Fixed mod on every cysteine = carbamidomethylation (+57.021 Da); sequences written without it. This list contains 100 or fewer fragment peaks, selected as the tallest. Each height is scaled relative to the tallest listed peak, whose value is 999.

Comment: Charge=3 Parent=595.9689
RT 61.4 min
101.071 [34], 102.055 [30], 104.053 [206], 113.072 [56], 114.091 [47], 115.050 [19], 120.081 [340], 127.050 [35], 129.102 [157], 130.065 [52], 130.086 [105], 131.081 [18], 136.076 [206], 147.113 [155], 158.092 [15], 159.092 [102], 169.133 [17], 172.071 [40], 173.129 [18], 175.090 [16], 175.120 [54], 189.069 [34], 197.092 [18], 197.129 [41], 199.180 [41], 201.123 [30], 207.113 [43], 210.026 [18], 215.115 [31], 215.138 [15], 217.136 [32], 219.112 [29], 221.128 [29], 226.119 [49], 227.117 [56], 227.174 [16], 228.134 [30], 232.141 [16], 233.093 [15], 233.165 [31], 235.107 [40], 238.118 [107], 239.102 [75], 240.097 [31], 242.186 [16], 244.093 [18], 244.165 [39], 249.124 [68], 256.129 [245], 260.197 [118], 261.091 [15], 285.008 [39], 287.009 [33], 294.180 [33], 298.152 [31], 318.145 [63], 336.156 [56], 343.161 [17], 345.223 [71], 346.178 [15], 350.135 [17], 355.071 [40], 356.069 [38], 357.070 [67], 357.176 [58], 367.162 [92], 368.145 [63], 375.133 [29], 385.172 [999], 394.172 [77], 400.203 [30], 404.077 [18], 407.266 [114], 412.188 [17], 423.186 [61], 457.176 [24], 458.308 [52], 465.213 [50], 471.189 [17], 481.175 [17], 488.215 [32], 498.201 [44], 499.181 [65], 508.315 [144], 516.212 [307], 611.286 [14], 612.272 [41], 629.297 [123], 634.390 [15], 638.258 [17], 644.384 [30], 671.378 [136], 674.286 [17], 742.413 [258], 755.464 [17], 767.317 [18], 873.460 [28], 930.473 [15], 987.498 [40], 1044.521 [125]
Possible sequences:
#1 (ac)-VNEMIIGGGMAYTFLK [confident, 99%]
Calculated monoisotopic mass: 1784.8841 Da; Explained intensity: 75%; Bond coverage: 14 of 15; Protein match: Phosphoglycerate kinase 2 (PGK2, P07205); Residues: 231-246; Neutral mass: 1784.885 Da; Order taken from the database: V1-N2
Marked peaks:
102.055,immonium E
104.053,immonium M
114.091,a1
115.050,internal GG
120.081,immonium F
129.102,y1-H2O
130.086,y1-NH3
136.076,immonium Y
147.113,y1
172.071,internal GGG
189.069,internal GM
199.180,internal II-CO
207.113,internal AY-CO
221.128,internal TF-CO
227.174,internal II
228.134,a2
233.093,internal EM-CO
235.107,internal AY
238.118,b2-H2O
239.102,b2-NH3
242.186,y2-H2O
244.093,internal NE
249.124,internal TF
256.129,b2
260.197,y2
261.091,internal EM
318.145,internal AYT-H2O
336.156,internal AYT
357.176,a3
367.162,b3-H2O
368.145,b3-NH3
375.133,internal NEM
385.172,b3
407.266,y3
412.188,internal YTF
488.215,a4
498.201,b4-H2O
499.181,b4-NH3
508.315,y4
516.212,b4
611.286,b5-H2O
612.272,b5-NH3
629.297,b5
671.378,y5
742.413,y6
873.460,y7
930.473,y8
987.498,y9
1044.521,y10

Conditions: The specimen is from Homo sapiens. Recorded for this sample: material: ejaculated spermatozoa. Protein cleavage by trypsin. The fragments were produced by HCD.